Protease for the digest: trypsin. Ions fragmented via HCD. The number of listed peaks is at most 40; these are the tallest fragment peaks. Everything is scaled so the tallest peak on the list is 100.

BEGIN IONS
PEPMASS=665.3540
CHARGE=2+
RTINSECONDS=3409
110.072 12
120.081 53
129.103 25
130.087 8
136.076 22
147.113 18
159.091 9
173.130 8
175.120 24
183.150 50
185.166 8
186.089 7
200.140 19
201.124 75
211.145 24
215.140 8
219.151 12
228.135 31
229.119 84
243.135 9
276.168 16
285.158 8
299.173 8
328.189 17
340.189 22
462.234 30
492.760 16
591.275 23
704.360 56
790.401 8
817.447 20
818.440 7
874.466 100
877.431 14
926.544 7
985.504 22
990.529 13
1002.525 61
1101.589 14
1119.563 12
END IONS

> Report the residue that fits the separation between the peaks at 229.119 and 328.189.
Between the peaks lies a gap of 99.070, matching valine (V), for which the residue mass is 99.068.

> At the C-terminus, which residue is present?
Arginine (R)

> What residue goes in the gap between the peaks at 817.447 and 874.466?
The gap equals 57.019 and corresponds to glycine (G), which has a residue mass of 57.021.

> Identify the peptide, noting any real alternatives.
DLVQGIIEGETR [very high]

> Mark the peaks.
874.466 -> y8, 229.119 -> b2, 201.124 -> a2, 1002.525 -> y9, 704.360 -> y6, 228.135 -> internal VQ, 462.234 -> y4, 175.120 -> y1, 591.275 -> y5, 985.504 -> y9-17, 817.447 -> y7, 200.140 -> internal VQ-28, 328.189 -> b3, 276.168 -> y2, 492.760 -> y9-18^2, 1101.589 -> y10, 243.135 -> internal IE, 285.158 -> internal VQG, 215.140 -> internal IE-28, 299.173 -> internal QGI, 186.089 -> internal QG

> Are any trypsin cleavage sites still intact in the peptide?
None.

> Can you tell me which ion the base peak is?
You are looking at y8 at m/z 874.466, which corresponds to the last 8 residues (GIIEGETR), charge 1+.

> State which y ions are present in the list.
y1, y2, y4, y5, y6, y7, y8, y9 and y10.